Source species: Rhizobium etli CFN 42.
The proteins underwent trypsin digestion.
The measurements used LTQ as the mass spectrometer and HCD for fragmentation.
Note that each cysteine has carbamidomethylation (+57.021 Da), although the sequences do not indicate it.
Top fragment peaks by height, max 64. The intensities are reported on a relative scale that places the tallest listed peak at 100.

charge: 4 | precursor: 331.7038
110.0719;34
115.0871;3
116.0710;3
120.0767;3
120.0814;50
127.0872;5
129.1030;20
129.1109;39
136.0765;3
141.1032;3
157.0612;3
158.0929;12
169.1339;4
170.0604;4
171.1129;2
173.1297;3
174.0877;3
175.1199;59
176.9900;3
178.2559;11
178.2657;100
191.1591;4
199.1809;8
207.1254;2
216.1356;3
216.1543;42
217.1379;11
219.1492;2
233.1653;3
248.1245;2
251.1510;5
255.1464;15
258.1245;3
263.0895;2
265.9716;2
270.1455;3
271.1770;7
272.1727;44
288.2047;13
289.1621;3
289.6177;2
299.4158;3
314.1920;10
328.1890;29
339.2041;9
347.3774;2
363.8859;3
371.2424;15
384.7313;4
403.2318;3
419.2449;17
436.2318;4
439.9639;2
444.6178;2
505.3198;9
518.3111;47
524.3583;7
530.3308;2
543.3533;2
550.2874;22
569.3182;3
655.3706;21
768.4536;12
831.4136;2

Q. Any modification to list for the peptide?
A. None to report.

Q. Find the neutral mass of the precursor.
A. By the relation M = (m/z − 1.00728) × 4, M is 1322.786 Da.

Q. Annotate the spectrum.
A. 175.1199 -> y1, 272.1727 -> y2, 371.2424 -> y3, 518.3111 -> y4, 655.3706 -> y5, 328.1890 -> y5^2, 768.4536 -> y6, 384.7313 -> y6^2, 505.3198 -> y8^2, 158.0929 -> y1-NH3, 255.1464 -> y2-NH3, 216.1356 -> internal-SK, 251.1510 -> internal-IH, 110.0719 -> Imm-H, 120.0814 -> Imm-F

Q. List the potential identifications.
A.
1. LNSKLIHFVPR - 99%